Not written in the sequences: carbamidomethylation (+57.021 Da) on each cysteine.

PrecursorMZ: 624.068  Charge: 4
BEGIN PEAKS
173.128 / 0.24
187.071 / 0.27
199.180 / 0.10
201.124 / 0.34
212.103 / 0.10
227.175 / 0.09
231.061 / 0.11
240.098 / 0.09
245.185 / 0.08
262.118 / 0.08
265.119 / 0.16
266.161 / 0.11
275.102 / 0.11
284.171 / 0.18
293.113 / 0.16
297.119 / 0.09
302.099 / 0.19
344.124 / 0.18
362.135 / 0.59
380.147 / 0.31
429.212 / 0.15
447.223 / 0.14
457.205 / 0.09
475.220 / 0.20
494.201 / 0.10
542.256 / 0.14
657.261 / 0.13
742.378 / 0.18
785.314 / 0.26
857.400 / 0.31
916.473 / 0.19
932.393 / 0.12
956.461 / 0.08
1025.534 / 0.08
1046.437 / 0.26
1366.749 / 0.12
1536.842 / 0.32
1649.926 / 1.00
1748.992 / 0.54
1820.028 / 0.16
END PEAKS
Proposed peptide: EGAGEDDAVILRPTIVDSLEEHK
Estimated confidence: 0.99
PTMs: none | Chemical formula: C106H173N29O40 | Theoretical neutral mass: 2492.2395 Da | Explained intensity: 57% | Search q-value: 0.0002 | Neutral mass: 2492.243 Da
Marked peaks: 1649.926 is y14; 1748.992 is y15; 201.124 is internal SL; 1536.842 is y13; 857.400 is y7; 187.071 is b2; 173.128 is internal SL-CO; 302.099 is internal GED; 742.378 is y6; 284.171 is y2; 1820.028 is y16; 542.256 is y4; 231.061 is internal DD; 266.161 is y2-H2O; 199.180 is internal IL-CO; 240.098 is b3-H2O; 297.119 is b4-H2O; 227.175 is internal IL; 956.461 is y8; 1025.534 is y18²⁺

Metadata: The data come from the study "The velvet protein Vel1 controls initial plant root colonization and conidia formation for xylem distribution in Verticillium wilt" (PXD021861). The sample is from Verticillium dahliae JR2. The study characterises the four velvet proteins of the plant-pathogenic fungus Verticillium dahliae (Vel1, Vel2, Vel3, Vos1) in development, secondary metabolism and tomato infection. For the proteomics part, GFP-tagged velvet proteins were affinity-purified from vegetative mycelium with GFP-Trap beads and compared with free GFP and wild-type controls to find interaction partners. Sample conditions: strain: JR2; material: mycelium; medium: potato dextrose medium; time: 72 h growth; extract: GFP-Trap affinity pull-down. The peptides result from digestion with trypsin. The instrument used was Q Exactive HF. Processing: isotope clusters collapsed and converted to charge 1; other peaks left as measured.